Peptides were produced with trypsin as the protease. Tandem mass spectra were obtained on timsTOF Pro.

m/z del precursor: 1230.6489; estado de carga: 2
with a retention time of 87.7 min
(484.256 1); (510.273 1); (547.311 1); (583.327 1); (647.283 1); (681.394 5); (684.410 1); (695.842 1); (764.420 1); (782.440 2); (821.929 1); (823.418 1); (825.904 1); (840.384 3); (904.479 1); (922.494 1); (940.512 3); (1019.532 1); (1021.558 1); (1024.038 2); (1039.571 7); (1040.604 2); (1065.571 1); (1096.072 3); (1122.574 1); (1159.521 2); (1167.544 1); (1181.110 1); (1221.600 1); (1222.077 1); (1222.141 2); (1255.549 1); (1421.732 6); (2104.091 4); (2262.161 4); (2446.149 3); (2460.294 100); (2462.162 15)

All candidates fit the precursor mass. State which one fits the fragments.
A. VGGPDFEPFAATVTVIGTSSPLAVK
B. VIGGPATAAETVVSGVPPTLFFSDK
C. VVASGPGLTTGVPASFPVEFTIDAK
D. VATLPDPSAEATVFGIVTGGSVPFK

C.

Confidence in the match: very strong, 99%
Peak annotations: 2460.294 -> prec; 1039.571 -> b12; 1421.732 -> y13; 681.394 -> b8; 2104.091 -> y21; 2262.161 -> y23; 940.512 -> b11; 1096.072 -> y22(2+); 782.440 -> b9; 1222.141 -> prec-17(2+); 1024.038 -> y20(2+); 922.494 -> y8; 1019.532 -> y9; 904.479 -> y8-18; 823.418 -> y7; 764.420 -> b9-18; 1021.558 -> b12-18; 1122.574 -> y23-18(2+); 547.311 -> y5; 1181.110 -> y24(2+)